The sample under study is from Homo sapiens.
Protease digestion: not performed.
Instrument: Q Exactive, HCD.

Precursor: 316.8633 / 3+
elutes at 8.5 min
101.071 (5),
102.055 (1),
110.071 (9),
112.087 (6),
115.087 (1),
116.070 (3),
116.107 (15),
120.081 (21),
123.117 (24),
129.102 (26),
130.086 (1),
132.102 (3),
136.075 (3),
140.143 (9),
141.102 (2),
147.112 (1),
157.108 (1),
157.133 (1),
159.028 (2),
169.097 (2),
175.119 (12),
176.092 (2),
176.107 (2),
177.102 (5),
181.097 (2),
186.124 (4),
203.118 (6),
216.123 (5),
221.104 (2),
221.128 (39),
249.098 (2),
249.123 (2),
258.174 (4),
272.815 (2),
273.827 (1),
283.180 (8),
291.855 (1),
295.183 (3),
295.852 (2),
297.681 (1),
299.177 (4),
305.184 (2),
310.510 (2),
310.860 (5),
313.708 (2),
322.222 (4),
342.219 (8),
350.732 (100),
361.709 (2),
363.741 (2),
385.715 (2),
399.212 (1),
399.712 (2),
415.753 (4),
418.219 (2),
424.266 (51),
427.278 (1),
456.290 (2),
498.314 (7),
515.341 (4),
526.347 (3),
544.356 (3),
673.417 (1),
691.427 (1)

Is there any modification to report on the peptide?
The answer is no.

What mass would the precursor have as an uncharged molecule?
947.568 Da, the result of (m/z minus 1.00728) times 3.

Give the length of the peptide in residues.
Residue count: 8.

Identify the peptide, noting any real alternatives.
TFGKALRR 99%

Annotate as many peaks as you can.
{"112.087": "Imm-R-NH3", "120.081": "Imm-F", "157.108": "y1-H2O", "175.119": "y1", "186.124": "int. GK", "221.128": "a2", "249.123": "b2", "258.174": "y4++", "283.180": "y7+++", "310.860": "precursor-H2O+++", "313.708": "y5-NH3++", "322.222": "y5++", "342.219": "y6-NH3++", "350.732": "y6++", "415.753": "y7-NH3++", "424.266": "y7++", "427.278": "y3-NH3", "498.314": "y4-NH3", "515.341": "y4"}